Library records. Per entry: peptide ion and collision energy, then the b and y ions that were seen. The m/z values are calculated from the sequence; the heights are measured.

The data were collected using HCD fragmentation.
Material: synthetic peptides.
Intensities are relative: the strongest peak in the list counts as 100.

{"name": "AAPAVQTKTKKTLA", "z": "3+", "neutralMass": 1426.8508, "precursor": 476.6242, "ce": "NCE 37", "mz": [143.0815,203.1390,240.1343,304.1867,311.1714,331.2158,432.2816,445.7871,509.8164,559.3506,560.3766,594.8691,643.3956,661.4243,678.9141,789.5193,890.5670,1018.6255,1117.6940], "intensity": [64,22,5,10,3,4,19,5,20,81,18,100,55,28,4,10,24,11,6], "assignment": ["b2","y2","b3","y3","b4","y6^2+","y4","y8^2+","y9^2+","y10^2+","y5","y11^2+","y12^2+","y6","y13^2+","y7","y8","y9","y10"]}

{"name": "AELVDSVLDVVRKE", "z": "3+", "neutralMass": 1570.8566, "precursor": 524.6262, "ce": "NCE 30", "mz": [148.0604,201.0870,276.1554,314.1711,315.7003,373.2138,413.2395,429.7558,432.2565,479.2900,522.8060,531.3250,580.3195,615.2985,629.8537,686.3958,714.3668,745.4203,750.9171,858.5043,957.5728,1044.6047,1159.6317,1258.7002], "intensity": [3,83,5,20,3,3,2,10,10,7,23,14,81,1,76,100,1,42,11,43,6,7,15,1], "assignment": ["y1","b2","y2","b3","y5^2+","y6^2+","b4","y7^2+","y3","y8^2+","y9^2+","y4","y10^2+","b6","y11^2+","y12^2+","b7","y6","y13^2+","y7","y8","y9","y10","y11"]}

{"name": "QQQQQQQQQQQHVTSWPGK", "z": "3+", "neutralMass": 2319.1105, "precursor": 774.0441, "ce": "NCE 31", "mz": [147.1128,204.1343,257.1244,301.1870,385.1830,456.2403,487.2664,513.2416,574.2984,584.2989,641.3002,648.3282,675.3461,712.3575,773.8589,776.3868,823.3931,840.4161,904.4454,911.4734,1167.5906], "intensity": [13,11,33,100,20,3,8,8,5,4,5,5,13,7,27,9,7,8,7,12,4], "assignment": ["y1","y2","b2","y3","b3","y8^2+","y4","b4","y5","y10^2+","b5","y11^2+","y6","y12^2+","b12^2+","y13^2+","b13^2+","y14^2+","y15^2+","y8","y10"]}

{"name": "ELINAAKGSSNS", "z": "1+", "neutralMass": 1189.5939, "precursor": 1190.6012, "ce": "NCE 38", "mz": [220.0928,243.1339,356.2180,470.2609,541.2980,579.2733,650.3104,721.3475,797.4516], "intensity": [7,100,22,14,28,59,18,10,9], "assignment": ["y2","b2","b3","b4","b5","y6","y7","y8","b8"]}

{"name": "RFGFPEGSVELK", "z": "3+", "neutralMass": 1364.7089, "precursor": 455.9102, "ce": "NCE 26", "mz": [147.1128,260.1969,288.1736,303.1634,304.1768,361.1983,367.6847,389.2395,396.1954,429.7320,488.3079,508.2667,575.3399,632.3614,734.3621,761.4039,791.3835,858.4567], "intensity": [6,10,1,4,1,16,1,4,1,28,4,100,5,39,4,14,1,5], "assignment": ["y1","y2","y5^2+","b5^2+","b2","b3","b6^2+","y3","b7^2+","y8^2+","y4","b4","y5","y6","b6","y7","b7","y8"]}

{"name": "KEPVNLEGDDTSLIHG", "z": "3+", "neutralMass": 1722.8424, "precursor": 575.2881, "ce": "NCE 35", "mz": [213.0982,227.6366,258.1448,284.6581,314.1767,326.1823,355.1976,439.2664,454.2660,526.2984,568.3090,627.3461,681.3930,742.3730,810.4356,857.4000,867.4570,914.4214,982.4840,1043.4640,1097.5110], "intensity": [100,1,13,6,1,26,5,11,26,27,55,16,31,10,5,4,2,25,1,4,2], "assignment": ["y2","b4^2+","b2","b5^2+","y6^2+","y3","b3","y4","b4","y5","b5","y6","b6","y7","b7","y8","b8","y9","b9","y10","b10"]}

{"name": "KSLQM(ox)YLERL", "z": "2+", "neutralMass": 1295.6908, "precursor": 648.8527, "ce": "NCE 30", "mz": [132.1019,216.1343,288.2030,329.2183,417.2456,457.2769,484.7471,530.3297,541.2892,583.3054,584.8052,604.3123,693.3930,767.3756,840.4284,880.4597,968.4870,1009.5023,1081.5710,1168.6030], "intensity": [7,32,43,24,32,9,7,32,9,47,6,5,68,8,59,7,54,11,47,100], "assignment": ["y1","b2","y2","b3","y3","b4","y7^2+","y4","y8^2+","b9^2+","y9^2+","b5","y5","b6","y6","b7","y7","b8","y8","y9"]}